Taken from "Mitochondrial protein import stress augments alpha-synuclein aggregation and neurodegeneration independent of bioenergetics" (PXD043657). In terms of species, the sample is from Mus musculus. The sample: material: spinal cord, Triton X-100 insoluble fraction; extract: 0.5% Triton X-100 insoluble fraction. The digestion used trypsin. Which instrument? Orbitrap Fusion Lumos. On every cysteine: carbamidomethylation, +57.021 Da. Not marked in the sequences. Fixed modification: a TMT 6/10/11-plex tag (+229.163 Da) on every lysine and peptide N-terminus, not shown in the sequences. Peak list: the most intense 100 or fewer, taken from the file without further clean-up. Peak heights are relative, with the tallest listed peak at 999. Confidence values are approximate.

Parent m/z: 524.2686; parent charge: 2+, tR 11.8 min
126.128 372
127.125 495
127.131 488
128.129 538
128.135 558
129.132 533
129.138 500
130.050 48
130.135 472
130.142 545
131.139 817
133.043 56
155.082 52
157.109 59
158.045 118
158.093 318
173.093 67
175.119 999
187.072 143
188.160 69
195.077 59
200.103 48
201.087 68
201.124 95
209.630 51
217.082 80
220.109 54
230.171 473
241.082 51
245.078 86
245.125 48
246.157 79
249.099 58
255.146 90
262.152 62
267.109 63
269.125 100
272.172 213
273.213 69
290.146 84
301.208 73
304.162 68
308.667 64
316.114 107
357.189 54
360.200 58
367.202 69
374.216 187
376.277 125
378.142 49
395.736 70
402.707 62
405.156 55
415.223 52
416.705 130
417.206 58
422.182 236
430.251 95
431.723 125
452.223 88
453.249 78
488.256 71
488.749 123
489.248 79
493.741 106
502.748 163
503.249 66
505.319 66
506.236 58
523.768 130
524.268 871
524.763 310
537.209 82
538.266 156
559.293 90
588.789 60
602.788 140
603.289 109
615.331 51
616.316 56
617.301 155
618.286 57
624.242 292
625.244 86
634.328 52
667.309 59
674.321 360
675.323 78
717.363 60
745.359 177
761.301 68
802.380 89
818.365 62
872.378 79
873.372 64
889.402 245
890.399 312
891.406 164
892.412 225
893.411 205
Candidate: AEEDAQR
Certainty: 70%
Competing matches: none in contention
Measured neutral mass: 1046.523 Da
Peak labels: y1 (175.119), y3 (374.216), y4^2 (245.125), y5 (618.286), b1 (301.208), b2 (430.251), b3 (559.293), b4 (674.321), b5 (745.359), y1-H2O (157.109), y1-NH3 (158.093), y3-NH3 (357.189), a1 (273.213), a5 (717.363), precursor^2 (524.268), internal-EDA (316.114), intact tag (230.171), reporter (126.128), reporter (127.125), reporter (127.131), reporter (128.129), reporter (128.135), reporter (129.132), reporter (129.138), reporter (130.135), reporter (130.142), reporter (131.139), b4 M+1 (675.323)